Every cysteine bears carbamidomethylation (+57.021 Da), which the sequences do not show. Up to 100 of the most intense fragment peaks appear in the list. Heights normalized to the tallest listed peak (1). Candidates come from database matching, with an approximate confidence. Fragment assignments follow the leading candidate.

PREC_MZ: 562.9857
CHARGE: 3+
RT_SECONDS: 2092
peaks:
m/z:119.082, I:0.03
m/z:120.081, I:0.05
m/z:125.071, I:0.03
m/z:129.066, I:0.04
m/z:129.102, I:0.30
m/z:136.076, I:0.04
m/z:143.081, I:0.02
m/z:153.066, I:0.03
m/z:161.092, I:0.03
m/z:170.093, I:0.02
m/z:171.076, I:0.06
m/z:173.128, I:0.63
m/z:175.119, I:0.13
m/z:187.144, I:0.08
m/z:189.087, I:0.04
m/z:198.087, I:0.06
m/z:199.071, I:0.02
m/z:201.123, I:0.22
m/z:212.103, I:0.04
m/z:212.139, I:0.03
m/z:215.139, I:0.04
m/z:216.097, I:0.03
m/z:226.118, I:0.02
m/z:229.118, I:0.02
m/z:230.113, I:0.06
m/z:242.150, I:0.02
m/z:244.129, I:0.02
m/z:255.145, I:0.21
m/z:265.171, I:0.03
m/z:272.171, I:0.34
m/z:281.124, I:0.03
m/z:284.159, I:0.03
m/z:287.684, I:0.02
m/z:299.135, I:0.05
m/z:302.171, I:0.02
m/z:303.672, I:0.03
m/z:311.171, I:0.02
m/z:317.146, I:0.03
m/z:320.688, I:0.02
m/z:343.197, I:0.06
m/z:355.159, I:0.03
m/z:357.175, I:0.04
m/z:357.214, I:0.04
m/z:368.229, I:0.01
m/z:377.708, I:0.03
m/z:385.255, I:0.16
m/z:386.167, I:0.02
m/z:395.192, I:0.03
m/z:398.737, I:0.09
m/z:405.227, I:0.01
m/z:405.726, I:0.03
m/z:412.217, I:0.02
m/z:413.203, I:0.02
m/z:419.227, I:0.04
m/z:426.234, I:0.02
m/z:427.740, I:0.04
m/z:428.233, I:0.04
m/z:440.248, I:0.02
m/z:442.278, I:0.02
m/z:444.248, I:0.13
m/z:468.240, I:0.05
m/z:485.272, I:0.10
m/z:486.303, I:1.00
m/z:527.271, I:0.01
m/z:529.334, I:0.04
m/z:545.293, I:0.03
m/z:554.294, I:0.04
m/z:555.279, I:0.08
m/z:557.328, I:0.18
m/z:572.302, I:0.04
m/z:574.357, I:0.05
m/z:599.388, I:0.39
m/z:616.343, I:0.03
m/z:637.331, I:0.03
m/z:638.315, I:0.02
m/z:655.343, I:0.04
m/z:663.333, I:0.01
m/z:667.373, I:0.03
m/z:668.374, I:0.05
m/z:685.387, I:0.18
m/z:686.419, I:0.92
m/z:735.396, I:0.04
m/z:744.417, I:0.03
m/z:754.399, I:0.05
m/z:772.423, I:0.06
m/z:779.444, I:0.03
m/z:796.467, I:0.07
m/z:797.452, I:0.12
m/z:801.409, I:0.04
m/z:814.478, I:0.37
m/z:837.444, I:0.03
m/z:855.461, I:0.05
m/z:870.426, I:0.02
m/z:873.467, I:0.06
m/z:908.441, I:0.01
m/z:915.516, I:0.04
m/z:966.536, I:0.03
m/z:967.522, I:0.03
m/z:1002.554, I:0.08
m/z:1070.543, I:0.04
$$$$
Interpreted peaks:
175.12,y1 +R
272.17,y2 +P
385.26,y3 +I
486.30,y4 +T
599.39,y5 +I
686.42,y6 +S
814.48,y7 +Q
915.52,y8 +T
1002.55,y9 +S
201.12,b2 +SI
444.25,b4 +KD
557.33,b5 +I
685.39,b6 +Q
343.20,b6^2+
772.42,b7 +S
873.47,b8 +T
255.15,y2-NH3
368.23,y3-NH3
796.47,y7-H2O
797.45,y7-NH3
398.74,y7-H2O^2+
735.40,y13-NH3^2+
426.23,b4-H2O
667.37,b6-H2O
377.71,b7-H2O^2+
855.46,b8-H2O
428.23,b8-H2O^2+
1070.54,b10-H2O
173.13,a2
529.33,a5
161.09,internal ST-CO
171.08,internal ST-H2O
187.14,internal IT-CO
189.09,internal ST
198.09,internal QS-H2O
212.10,internal TQ-H2O
215.14,internal IT
216.10,internal QS
229.12,internal DI
230.11,internal TQ
242.15,internal IQ
244.13,internal KD
284.16,internal SIT-H2O
299.14,internal QST-H2O
302.17,internal SIT
317.15,internal QST
357.18,internal DIQ
357.21,internal IKD
485.27,internal KDIQ
Leading candidate: SIKDIQSTQSITIPR
Confidence: 0.99
Modified residues: none
Monoisotopic mass: 1685.9312 Da
Precursor error: +2.4 ppm
Matched intensity: 78%
Neutral mass: 1685.935 Da
Order taken from the database: S1-I2, K3-D4

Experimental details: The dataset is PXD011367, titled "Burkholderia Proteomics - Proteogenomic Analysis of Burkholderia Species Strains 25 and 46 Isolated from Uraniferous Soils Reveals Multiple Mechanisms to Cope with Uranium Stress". The biological source of the sample is Burkholderia sp. H5.7(2011). Proteolytic enzyme: trypsin. Recorded on Q Exactive.